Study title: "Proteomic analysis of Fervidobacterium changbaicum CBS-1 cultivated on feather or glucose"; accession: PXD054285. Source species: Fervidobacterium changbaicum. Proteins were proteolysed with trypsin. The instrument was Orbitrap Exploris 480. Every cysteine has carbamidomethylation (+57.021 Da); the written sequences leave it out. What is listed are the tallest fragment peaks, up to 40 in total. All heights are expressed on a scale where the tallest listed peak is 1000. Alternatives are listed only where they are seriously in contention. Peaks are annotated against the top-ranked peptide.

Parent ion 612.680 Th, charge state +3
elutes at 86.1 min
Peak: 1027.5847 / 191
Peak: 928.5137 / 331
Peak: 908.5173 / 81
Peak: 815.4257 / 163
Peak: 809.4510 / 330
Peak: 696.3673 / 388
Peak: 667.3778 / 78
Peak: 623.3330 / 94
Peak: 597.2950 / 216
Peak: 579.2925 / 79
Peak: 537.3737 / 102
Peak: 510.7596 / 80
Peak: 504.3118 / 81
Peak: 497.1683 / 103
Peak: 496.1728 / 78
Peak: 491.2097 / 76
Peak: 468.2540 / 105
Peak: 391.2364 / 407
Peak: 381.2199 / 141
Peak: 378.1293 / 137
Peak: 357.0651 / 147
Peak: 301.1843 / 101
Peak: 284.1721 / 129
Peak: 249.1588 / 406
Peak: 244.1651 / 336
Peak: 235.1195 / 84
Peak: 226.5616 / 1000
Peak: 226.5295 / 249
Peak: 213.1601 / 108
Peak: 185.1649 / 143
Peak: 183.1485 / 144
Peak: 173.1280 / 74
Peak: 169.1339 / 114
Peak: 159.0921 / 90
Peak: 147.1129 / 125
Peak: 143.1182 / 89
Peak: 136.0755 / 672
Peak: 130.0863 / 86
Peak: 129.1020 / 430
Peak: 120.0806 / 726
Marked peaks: y1 +K at 147.1129; y2 +H at 284.1721; y3 +P at 381.2199; y4 +S at 468.2540; y5 +E at 597.2950; y6 +V at 696.3673; y7 +I at 809.4510; y8 +V at 908.5173; b3 +DDF at 378.1293; b4 +L at 491.2097; b7 +KPV at 815.4257; b8 +L at 928.5137; b9 +V at 1027.5847; y1-H2O at 129.1020; y1-NH3 at 130.0863; y5-H2O at 579.2925; immonium F at 120.0806
Peptide call: DDFLKPVLVIVESPHK
How sure: firm
Elemental formula: C86H138N20O24; Intensity explained: 44%; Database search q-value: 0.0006; Measured neutral mass: 1835.018 Da